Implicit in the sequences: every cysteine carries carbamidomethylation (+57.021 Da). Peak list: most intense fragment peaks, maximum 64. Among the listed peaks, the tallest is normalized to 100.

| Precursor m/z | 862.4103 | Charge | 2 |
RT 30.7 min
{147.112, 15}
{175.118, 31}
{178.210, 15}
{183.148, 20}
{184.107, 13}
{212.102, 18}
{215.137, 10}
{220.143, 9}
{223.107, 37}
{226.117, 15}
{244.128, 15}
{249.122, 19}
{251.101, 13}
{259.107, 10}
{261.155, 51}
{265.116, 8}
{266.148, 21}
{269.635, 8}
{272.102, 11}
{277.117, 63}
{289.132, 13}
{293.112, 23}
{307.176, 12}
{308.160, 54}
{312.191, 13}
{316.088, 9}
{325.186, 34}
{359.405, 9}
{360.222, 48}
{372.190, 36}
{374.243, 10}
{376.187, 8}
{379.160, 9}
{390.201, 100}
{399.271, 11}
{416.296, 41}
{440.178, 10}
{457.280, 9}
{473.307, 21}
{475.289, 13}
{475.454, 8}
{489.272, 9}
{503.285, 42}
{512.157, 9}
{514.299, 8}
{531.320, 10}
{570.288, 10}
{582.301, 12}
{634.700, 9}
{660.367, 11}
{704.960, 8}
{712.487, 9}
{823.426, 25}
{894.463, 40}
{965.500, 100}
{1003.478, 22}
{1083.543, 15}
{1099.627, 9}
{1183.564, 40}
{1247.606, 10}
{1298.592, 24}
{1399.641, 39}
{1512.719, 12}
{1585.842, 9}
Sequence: NPITDW(diox)AAYEDKLR
Match confidence: highly likely
PTMs: dioxidation on W6; Chemical formula: C76H114N20O26; Explained intensity: 39%; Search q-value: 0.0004; Precursor neutral mass: 1722.806 Da; Residues whose order the peaks leave open: N1-P2, K12-L13
Labelled peaks: 175.118: y1, 416.296: y3, 531.320: y4, 660.367: y5, 823.426: y6, 894.463: y7, 965.500: y8, 1183.564: y9, 1298.592: y10, 1399.641: y11, 1512.719: y12, 212.102: b2, 325.186: b3, 399.271: y3-NH3, 514.299: y4-NH3, 307.176: b3-H2O, 308.160: b3-NH3, 184.107: a2, 312.191: internal-PIT

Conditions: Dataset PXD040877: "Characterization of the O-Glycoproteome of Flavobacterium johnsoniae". Species sampled: Flavobacterium johnsoniae UW101. Sample details: strain: UW101; material: soluble fraction; extract: SDS-PAGE gel bands, trypsin digest. enzyme=trypsin. Which instrument? Orbitrap Fusion Lumos.